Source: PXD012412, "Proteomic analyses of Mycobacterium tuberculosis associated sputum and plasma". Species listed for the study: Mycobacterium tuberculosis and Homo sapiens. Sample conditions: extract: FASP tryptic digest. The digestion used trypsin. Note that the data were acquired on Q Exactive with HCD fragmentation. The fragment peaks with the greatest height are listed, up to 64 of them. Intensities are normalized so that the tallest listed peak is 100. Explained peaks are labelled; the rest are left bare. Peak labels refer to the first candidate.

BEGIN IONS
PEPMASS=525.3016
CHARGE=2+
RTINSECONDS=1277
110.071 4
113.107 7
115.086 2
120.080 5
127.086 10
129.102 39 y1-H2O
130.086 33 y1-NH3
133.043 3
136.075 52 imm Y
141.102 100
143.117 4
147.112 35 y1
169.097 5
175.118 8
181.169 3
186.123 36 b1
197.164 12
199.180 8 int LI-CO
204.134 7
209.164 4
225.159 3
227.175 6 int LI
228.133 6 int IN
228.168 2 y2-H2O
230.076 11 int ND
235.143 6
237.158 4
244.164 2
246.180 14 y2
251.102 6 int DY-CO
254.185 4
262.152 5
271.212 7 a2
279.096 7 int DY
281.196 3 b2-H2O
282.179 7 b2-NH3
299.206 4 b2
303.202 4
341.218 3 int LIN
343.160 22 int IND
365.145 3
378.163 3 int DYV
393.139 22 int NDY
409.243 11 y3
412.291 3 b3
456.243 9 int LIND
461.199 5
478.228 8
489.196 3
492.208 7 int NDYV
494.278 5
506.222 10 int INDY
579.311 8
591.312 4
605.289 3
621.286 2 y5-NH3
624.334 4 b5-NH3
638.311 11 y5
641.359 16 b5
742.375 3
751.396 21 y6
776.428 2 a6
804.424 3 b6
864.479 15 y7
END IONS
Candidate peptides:
  (cam)-KLINDYVK, 55%
  K(cam)LINDYVK, 35%
Source protein: Alpha-1-antichymotrypsin (SERPINA3, P01011)
Location: 178-185
Organism: Homo sapiens
Measured neutral mass: 1048.589 Da